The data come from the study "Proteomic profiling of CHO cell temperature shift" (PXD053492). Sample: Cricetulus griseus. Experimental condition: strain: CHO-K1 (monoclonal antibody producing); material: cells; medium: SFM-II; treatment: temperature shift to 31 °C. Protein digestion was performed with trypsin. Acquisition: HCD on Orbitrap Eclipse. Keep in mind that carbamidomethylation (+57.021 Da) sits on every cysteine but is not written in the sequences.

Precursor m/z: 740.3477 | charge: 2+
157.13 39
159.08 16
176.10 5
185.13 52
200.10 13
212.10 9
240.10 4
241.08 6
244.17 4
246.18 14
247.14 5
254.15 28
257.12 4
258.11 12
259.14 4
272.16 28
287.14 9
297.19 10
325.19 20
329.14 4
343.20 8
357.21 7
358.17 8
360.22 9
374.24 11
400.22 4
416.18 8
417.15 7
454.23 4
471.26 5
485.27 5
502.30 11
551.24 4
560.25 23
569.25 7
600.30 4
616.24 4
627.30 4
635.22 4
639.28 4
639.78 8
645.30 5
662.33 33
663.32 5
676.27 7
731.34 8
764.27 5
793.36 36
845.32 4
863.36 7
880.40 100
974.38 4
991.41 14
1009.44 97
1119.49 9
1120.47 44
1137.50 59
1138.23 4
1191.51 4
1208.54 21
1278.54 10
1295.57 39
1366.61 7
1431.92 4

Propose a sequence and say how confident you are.
LASAQESMCQQVK
How sure: 99%

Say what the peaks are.
| m/z | ion |
|---|---|
| 246.18 | y2+ |
| 374.24 | y3+ |
| 502.30 | y4+ |
| 662.33 | y5+ |
| 793.36 | y6+ |
| 880.40 | y7+ |
| 1009.44 | y8+ |
| 1137.50 | y9+ |
| 569.25 | y9++ |
| 1208.54 | y10+ |
| 1295.57 | y11+ |
| 1366.61 | y12+ |
| 185.13 | b2+ |
| 272.16 | b3+ |
| 343.20 | b4+ |
| 471.26 | b5+ |
| 600.30 | b6+ |
| 357.21 | y3-NH3+ |
| 485.27 | y4-NH3+ |
| 645.30 | y5-NH3+ |
| 1119.49 | y9-H2O+ |
| 1120.47 | y9-NH3+ |
| 560.25 | y9-H2O++ |
| 1191.51 | y10-NH3+ |
| 1278.54 | y11-NH3+ |
| 639.28 | y11-H2O++ |
| 639.78 | y11-NH3++ |
| 254.15 | b3-H2O+ |
| 325.19 | b4-H2O+ |
| 454.23 | b5-NH3+ |
| 157.13 | a2+ |
| 244.17 | a3+ |
| 731.34 | parent-H2O++ |
| 159.08 | int. AS |
| 200.10 | int. AQ |
| 240.10 | int. QE-H2O |
| 257.12 | int. QQ |
| 258.11 | int. QE |
| 287.14 | int. SAQ |
| 329.14 | int. AQE |
| 358.17 | int. ASAQ |
| 416.18 | int. SAQE |
| 417.15 | int. CQQ |

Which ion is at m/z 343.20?
Ion b4+ is the peak at m/z 343.20: the first 4 residues (LASA), charge 1+.

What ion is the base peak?
The peak at m/z 880.40 comes from y7+, that is, the last 7 residues (SMCQQVK), charge 1+.